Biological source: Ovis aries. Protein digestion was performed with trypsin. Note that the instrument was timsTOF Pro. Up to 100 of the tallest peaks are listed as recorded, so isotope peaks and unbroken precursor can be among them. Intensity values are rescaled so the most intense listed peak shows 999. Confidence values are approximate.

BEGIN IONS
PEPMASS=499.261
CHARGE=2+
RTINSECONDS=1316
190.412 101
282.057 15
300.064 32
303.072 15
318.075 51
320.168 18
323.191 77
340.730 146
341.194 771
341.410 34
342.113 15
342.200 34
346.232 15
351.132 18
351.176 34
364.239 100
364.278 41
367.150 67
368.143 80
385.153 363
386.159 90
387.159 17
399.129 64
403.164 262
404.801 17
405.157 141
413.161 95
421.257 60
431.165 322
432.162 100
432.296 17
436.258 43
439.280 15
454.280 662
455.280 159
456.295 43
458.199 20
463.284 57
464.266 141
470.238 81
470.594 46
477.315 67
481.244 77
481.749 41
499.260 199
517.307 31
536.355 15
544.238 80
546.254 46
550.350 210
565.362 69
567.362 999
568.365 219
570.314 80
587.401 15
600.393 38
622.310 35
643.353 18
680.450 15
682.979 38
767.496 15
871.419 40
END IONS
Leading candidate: C[+39.9949]SSILIHGK, outside chance, 30%
Assignments: b3-H2O 300.064 | b3 318.075 | y6++ 340.730 | y3 341.194 | y3 13C 342.200 | int. LIH 364.239 | a4 403.164 | int. LIHG 421.257 | b4 431.165 | y4 454.280 | y4 13C 455.280 | p++ 499.260 | b5 544.238 | y5 567.362 | y5 13C 568.365 | y6 680.450